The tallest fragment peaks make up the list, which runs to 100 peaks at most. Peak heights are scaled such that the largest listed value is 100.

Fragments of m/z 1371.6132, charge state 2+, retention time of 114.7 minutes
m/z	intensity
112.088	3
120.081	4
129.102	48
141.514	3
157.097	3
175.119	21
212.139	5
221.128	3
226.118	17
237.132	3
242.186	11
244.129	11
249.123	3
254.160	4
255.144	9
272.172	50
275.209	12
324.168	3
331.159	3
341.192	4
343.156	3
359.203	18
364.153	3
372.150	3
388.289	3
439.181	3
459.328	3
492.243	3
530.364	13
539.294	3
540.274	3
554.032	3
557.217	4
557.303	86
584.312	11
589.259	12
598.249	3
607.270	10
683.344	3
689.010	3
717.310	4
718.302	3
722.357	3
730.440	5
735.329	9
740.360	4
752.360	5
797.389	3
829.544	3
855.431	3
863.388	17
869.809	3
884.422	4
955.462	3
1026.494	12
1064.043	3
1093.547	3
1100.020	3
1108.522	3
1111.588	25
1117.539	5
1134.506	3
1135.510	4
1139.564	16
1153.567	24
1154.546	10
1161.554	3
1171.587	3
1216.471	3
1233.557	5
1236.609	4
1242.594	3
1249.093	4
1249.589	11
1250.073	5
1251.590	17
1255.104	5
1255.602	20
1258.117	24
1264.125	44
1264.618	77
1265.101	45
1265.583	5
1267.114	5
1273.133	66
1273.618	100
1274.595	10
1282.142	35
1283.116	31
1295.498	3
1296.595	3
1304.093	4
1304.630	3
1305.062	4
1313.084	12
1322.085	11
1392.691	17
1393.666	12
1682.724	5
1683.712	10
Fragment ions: y1 +R 175.119 | y2 +P 272.172 | y3 +S 359.203 | y5 +PT 557.303 | b3 +ATA 244.129 | b4 +S 331.159 | b6 +PR 584.312 | b9 +PSS 855.431 | b11 +GN 1026.494 | y2-H2O 254.160 | y2-NH3 255.144 | y3-H2O 341.192 | y5-H2O 539.294 | y5-NH3 540.274 | y7-H3PO4 683.344 | y8-H3PO4 740.360 | y9-H3PO4 797.389 | y10-H3PO4 884.422 | y11-H3PO4 955.462 | y13-H3PO4 1153.567 | b3-H2O 226.118 | b15-H3PO4 1392.691 | immonium R-NH3 112.088
Peptide candidates:
1. ATASPRPSSGNIPSS(ph)PTASGGGS(ph)PTSPR with an M+1 precursor: 70%
2. ATASPRPSSGNIPS(ph)SPTASGGGS(ph)PTSPR with an M+1 precursor: 20%
Localization is not certain.

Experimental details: This one is from Homo sapiens. Experimental condition: health: multiple myeloma; strain: MM.1S; extract: phosphopeptide enrichment (Fe3+-IMAC). Digestion protease: trypsin. The fragmentation method was HCD, and the measurements were made on Q Exactive Plus.